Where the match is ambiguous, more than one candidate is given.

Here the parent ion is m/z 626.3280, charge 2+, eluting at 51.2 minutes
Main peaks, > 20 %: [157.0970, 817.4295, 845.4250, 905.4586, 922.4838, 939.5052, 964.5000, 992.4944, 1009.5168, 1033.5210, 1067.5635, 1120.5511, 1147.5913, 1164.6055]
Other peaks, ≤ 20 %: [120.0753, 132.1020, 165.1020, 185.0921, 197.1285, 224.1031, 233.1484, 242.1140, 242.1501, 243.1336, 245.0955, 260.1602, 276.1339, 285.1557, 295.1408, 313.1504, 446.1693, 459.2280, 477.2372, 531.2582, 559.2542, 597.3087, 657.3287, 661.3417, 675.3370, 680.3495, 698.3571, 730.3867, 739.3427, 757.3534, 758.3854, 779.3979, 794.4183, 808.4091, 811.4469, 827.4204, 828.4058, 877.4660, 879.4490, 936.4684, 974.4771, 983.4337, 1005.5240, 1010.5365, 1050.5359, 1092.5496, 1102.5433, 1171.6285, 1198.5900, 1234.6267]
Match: SPGAQRTFFQL
Confidence: 99%
Mods: none
Elemental formula: C57H86N16O16
Calculated monoisotopic mass: 1250.6408 Da
Mass error: +0.5 ppm
Matched intensity: 69%
Bond coverage: 10 of 10
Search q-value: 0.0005
Precursor neutral mass: 1250.641 Da
Order taken from the database: none
Peak annotations:
mz,ion
132.1020,y(1)
260.1602,y(2)
811.4469,y(6)
939.5052,y(7)
1010.5365,y(8)
1067.5635,y(9)
1164.6055,y(10)
185.0921,b(2)
242.1140,b(3)
313.1504,b(4)
597.3087,b(6)
698.3571,b(7)
845.4250,b(8)
992.4944,b(9)
1120.5511,b(10)
242.1501,y(2)-H2O
243.1336,y(2)-NH3
794.4183,y(6)-NH3
922.4838,y(7)-NH3
1050.5359,y(9)-NH3
1147.5913,y(10)-NH3
224.1031,b(3)-H2O
295.1408,b(4)-H2O
680.3495,b(7)-H2O
827.4204,b(8)-H2O
828.4058,b(8)-NH3
974.4771,b(9)-H2O
1102.5433,b(10)-H2O
157.0970,a(2)
285.1557,a(4)
817.4295,a(8)
964.5000,a(9)
276.1339,internal FQ

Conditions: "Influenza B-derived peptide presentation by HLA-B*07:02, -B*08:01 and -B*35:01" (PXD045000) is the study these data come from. Taxonomy: Homo sapiens. Sample conditions: strain: C1R.B*07:02; material: B-lymphoblastoid cells; genotype: transfected with HLA-B*07:02; treatment: uninfected; extract: HLA class I peptides immunopurified with W6/32 antibody; fraction: pool 7. The samples were not digested with a protease. The peptides were measured on Q Exactive.